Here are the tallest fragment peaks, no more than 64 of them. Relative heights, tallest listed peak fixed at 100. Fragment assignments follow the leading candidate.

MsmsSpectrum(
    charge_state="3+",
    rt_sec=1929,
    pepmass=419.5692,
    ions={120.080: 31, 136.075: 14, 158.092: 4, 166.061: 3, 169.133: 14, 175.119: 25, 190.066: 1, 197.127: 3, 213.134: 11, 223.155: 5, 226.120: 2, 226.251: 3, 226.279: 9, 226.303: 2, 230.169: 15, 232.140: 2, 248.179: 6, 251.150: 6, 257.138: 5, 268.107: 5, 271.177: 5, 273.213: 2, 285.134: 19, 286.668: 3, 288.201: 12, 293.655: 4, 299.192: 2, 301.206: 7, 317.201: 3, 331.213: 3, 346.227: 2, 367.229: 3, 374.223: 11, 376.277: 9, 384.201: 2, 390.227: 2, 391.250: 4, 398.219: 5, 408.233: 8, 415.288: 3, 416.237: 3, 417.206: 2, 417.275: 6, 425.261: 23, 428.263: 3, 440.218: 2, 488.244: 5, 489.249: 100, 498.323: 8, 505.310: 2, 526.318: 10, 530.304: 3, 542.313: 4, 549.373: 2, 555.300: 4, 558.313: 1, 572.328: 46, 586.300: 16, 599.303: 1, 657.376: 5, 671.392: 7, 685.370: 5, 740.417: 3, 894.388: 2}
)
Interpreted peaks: 175.12 (y1 +R), 288.20 (y2 +I), 425.26 (y3 +H), 213.13 (y3++), 572.33 (y4 +F), 286.67 (y4++), 671.39 (y5 +V), 317.20 (b1 +[+229.1629]-S), 374.22 (b2 +G), 489.25 (b3 +D), 586.30 (b4 +P), 685.37 (b5 +V), 158.09 (y1-NH3), 271.18 (y2-NH3), 408.23 (y3-NH3), 555.30 (y4-NH3), 346.23 (a2), 657.38 (a5), 169.13 (PV-CO internal), 197.13 (PV internal), 223.16 (HI-CO internal), 251.15 (HI internal), 257.14 (FH-CO internal), 285.13 (FH internal), 384.20 (VFH internal), 398.22 (FHI internal), 120.08 (immonium F), 230.17 (whole tag)
Possible sequences:
- [+229.1629]-SGDPVFHIR (secure)
Modifications: a TMT 6/10/11-plex tag on the N-terminus
Monoisotopic mass: 1255.6876 Da
Matched intensity: 73%
Neutral mass: 1255.686 Da

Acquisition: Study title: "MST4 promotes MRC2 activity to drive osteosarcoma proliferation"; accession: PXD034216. Organism(s): Homo sapiens. Sample details: strain: SaOS-2; material: osteosarcoma cells; tmt mix: MST4 overexpression and empty vector control, three replicates each. Digestion enzyme: trypsin. Data were collected with HCD fragmentation on Orbitrap Fusion.